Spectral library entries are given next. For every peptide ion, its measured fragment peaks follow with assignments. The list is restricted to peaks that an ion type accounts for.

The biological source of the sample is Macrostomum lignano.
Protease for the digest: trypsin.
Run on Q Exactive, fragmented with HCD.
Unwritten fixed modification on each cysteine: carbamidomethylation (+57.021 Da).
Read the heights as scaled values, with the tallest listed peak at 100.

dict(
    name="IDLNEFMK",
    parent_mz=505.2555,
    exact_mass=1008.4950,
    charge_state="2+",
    ions=[(120.081, 83, "F immonium"), (129.103, 20, "y1-18"), (130.086, 21, "y1-17"), (147.113, 53, "y1"), (201.124, 96, "a2"), (228.134, 21, "LN internal"), (229.119, 87, "b2"), (244.092, 19, "NE internal"), (278.153, 30, "y2"), (357.175, 15, "LNE internal"), (391.161, 31, "NEF internal"), (425.221, 50, "y3"), (472.203, 23, "DLNE internal"), (554.265, 17, "y4"), (781.392, 55, "y6"), (896.419, 100, "y7")]
)
Estimated confidence: 99%

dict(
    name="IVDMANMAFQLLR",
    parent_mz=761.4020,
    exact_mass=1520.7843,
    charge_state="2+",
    ions=[(101.072, 45, "Q immonium"), (104.053, 10, "M immonium"), (120.081, 49, "F immonium"), (175.119, 91, "y1"), (185.165, 100, "a2"), (213.160, 31, "b2"), (288.203, 22, "y2"), (318.112, 11, "DMA internal"), (328.187, 73, "b3"), (401.288, 18, "y3"), (676.413, 27, "y5"), (747.454, 50, "y6"), (878.491, 28, "y7"), (992.539, 58, "y8"), (1063.574, 44, "y9"), (1194.609, 22, "y10"), (1309.637, 70, "y11")]
)
Estimated confidence: 99%